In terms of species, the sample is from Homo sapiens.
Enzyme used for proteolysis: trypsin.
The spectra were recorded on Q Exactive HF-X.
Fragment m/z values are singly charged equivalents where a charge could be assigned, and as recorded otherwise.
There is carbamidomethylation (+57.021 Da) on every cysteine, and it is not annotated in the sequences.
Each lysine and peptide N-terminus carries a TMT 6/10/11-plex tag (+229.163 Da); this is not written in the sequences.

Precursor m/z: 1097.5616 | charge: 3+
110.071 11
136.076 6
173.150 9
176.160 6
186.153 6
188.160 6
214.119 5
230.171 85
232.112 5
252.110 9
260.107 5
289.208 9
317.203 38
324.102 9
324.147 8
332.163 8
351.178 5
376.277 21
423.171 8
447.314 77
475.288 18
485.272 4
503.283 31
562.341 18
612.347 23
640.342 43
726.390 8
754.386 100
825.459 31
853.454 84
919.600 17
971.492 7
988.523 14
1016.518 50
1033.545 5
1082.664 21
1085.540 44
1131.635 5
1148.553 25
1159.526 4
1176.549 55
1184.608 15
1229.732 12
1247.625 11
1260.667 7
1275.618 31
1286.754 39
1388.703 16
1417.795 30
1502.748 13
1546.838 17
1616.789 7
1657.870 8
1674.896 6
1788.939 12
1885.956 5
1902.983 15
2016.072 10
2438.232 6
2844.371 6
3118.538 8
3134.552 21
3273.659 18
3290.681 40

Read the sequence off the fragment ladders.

The precursor sits at m/z 1097.5616 with charge 3+, so the neutral mass is 3289.663 Da.

y series, C-terminal residue first, counted from water plus a proton (19.018):
y1 376.277: +357.259 = K(+229.16)
y2 447.314: +71.037 = A
y3 562.341: +115.027 = D
y4 919.600: +357.259 = K(+229.16)
y5 1082.664: +163.064 = Y
y6 1229.732: +147.068 = F
y7 1286.754: +57.022 = G
y8 1417.795: +131.041 = M
y9 1546.838: +129.043 = E
y10 1674.896: +128.058 = Q
y11 1788.939: +114.043 = N
y12 1902.983: +114.044 = N
y13 2016.072: +113.089 = L/I
y ion 2438.232: +422.160 = a gap, not read here
MH+ exceeds the last y ion by 852.44, corresponding to a gap, not read here

The b ladder begins at 1.007 (a proton) and is read from the N-terminus:
b1 317.203: +316.196 = S with the terminal +229.16
b2 503.283: +186.080 = W
b3 640.342: +137.059 = H
b4 754.386: +114.044 = N
b5 853.454: +99.068 = V
b6 1016.518: +163.064 = Y
b7 1176.549: +160.031 = C(+57.02)
b8 1275.618: +99.069 = V
b9 1388.703: +113.085 = L/I
b10 1502.748: +114.045 = N
b11 1616.789: +114.041 = N
b ion 2844.371: +1227.582 = a gap, not read here
Difference between MH+ less water and the last b ion: 428.29 = possibly A + K(+229.16)

Sequence matched: SWHNVYCVINNQEMGFYKDAK (theoretical mass 3289.662 Da). The mass differences alone cannot distinguish L from I.

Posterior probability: 0.99
Labelled peaks: 376.277 = y1 | 447.314 = y2 | 562.341 = y3 | 919.600 = y4 | 1082.664 = y5 | 1229.732 = y6 | 1286.754 = y7 | 1417.795 = y8 | 1546.838 = y9 | 1674.896 = y10 | 1788.939 = y11 | 1902.983 = y12 | 2016.072 = y13 | 2438.232 = y16 | 317.203 = b1 | 503.283 = b2 | 640.342 = b3 | 754.386 = b4 | 853.454 = b5 | 1016.518 = b6 | 1176.549 = b7 | 1275.618 = b8 | 1388.703 = b9 | 1502.748 = b10 | 1616.789 = b11 | 2844.371 = b19 | 1657.870 = y10-NH3 | 1885.956 = y12-NH3 | 485.272 = b2-H2O | 1159.526 = b7-NH3 | 289.208 = a1 | 475.288 = a2 | 612.347 = a3 | 726.390 = a4 | 825.459 = a5 | 988.523 = a6 | 1148.553 = a7 | 1247.625 = a8 | 3290.681 = precursor | 214.119 = int(NV) | 232.112 = int(CV-CO) | 252.110 = int(HN) | 260.107 = int(CV) | 324.102 = int(YC) | 324.147 = int(WH) | 351.178 = int(HNV) | 423.171 = int(VYC) | 110.071 = imm H | 136.076 = imm Y | 230.171 = whole tag